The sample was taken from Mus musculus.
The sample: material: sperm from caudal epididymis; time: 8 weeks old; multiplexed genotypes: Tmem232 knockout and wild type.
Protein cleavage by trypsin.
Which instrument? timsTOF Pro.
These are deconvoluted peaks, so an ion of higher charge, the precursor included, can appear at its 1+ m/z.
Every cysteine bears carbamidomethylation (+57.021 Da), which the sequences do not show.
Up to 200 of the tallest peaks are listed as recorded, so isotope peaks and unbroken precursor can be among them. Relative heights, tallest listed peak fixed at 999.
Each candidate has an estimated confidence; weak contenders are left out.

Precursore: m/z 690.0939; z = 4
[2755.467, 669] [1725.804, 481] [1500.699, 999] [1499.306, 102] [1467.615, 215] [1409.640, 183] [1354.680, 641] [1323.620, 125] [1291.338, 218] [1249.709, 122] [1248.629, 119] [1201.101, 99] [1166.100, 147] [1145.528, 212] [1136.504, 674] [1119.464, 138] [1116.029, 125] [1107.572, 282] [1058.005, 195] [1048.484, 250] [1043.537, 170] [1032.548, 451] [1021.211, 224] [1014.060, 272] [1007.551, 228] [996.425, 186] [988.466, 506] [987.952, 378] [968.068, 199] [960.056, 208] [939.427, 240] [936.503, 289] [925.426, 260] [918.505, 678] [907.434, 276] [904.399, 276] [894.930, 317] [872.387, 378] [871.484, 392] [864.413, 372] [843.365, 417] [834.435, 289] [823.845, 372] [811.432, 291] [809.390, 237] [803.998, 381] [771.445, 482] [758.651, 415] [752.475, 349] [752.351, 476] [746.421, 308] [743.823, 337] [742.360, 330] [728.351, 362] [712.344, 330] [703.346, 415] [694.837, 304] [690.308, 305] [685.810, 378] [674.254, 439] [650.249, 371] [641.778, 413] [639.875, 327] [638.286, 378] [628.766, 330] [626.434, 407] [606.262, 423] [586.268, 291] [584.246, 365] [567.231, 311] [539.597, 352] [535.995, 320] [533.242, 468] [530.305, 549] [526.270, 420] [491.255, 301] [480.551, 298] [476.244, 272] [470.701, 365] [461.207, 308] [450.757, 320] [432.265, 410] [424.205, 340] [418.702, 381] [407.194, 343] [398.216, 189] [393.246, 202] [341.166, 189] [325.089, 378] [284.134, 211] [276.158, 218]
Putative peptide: KDWNSNDYLHLNPQNFQIHFVK
Probability correct: 90%
Modified residues: none | Elemental formula: C127H181N35O35 | Theoretical neutral mass: 2756.3459 Da | Mass error: +0.2 ppm | Matched intensity: 24% | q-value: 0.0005 | Protein: Hyaluronidase-5 (Hyal5, Q812F3) | Residues: 390-411 | Species: Mus musculus | Measured neutral mass: 2756.346 Da
Fragment matches: 1500.699 is b12, 918.505 is y7, 1136.504 is b9, 1354.680 is y11-NH3, 530.305 is y4, 771.445 is y6, 1725.804 is b14, 533.242 is b13 3+, 1032.548 is y8, 628.766 is b10-NH3 2+, 811.432 is y13 2+, 1107.572 is y18 2+, 393.246 is y3, 1058.005 is b17 2+, 398.216 is IHF internal, 1119.464 is b9-NH3, 1248.629 is y20-H2O 2+